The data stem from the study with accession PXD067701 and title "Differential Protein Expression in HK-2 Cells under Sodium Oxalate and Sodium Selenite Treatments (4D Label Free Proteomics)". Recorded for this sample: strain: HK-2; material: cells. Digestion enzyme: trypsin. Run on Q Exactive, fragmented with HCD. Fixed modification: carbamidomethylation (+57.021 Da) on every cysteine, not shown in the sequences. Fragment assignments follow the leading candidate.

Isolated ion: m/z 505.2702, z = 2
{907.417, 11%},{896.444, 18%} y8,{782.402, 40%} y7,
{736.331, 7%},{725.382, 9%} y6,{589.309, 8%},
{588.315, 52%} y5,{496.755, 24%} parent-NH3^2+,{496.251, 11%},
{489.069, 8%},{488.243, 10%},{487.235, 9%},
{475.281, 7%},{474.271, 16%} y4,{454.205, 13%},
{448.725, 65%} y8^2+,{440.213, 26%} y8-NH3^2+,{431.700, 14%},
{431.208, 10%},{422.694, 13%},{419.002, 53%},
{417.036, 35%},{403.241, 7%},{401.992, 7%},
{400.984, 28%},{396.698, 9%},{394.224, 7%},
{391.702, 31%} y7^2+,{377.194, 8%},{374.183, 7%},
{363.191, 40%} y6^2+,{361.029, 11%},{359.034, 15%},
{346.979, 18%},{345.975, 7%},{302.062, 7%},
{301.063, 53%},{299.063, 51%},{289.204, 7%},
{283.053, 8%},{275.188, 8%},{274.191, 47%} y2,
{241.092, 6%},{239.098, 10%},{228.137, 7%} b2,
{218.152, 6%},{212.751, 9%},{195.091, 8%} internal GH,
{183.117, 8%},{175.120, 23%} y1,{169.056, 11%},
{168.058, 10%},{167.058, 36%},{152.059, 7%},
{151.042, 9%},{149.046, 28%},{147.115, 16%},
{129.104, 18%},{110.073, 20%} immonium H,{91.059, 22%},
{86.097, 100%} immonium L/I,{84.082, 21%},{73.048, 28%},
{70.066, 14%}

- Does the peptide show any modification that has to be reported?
  No reportable modification.

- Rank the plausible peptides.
  INGHNAEVR
Probability: 99%
Could also be: none found

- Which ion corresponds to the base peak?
  Ion immonium L/I is the peak at m/z 86.097: the immonium ion of leucine or isoleucine.